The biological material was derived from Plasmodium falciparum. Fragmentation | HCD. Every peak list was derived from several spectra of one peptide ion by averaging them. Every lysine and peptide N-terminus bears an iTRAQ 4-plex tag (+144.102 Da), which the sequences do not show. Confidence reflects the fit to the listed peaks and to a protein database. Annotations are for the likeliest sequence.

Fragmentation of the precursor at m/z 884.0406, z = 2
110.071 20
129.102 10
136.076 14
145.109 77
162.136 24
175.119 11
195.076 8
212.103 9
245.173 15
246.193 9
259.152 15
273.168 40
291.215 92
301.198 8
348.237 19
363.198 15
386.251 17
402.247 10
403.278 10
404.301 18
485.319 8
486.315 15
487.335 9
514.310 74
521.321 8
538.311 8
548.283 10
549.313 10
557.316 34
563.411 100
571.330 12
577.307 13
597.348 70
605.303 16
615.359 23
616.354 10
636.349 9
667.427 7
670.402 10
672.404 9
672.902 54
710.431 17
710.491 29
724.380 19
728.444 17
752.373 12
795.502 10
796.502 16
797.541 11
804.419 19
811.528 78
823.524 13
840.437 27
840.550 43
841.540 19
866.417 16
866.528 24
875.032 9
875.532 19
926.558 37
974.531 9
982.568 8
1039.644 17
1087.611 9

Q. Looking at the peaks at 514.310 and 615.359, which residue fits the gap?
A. That is a gap of 101.049, so it matches threonine (T) (residue mass 101.048).

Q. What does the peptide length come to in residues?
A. Residue count: 11.

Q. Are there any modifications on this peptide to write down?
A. None.

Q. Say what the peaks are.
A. 291.215 = y1 | 563.411 = y2 | 811.528 = y4 | 926.558 = y5 | 1039.644 = y6 | 273.168 = b1 | 386.251 = b2 | 514.310 = b3 | 615.359 = b4 | 728.444 = b5 | 597.348 = b4-H2O | 710.431 = b5-H2O | 823.524 = b6-H2O | 245.173 = a1 | 486.315 = a3 | 875.032 = precursor-H2O²⁺ | 875.532 = precursor-NH3²⁺ | 521.321 = TFK internal | 636.349 = DTFK internal | 145.109 = tag ion | 616.354 = b4 iso1

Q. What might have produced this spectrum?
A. QIQTLIDTFKK
How sure: very high
Alternatives: nothing close

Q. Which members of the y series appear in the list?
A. y1, y2, y4, y5 and y6.

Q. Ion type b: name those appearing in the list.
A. b1, b2, b3, b4 and b5.

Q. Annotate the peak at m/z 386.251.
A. You are looking at b2 at m/z 386.251, which corresponds to the first 2 residues (QI), charge 1+.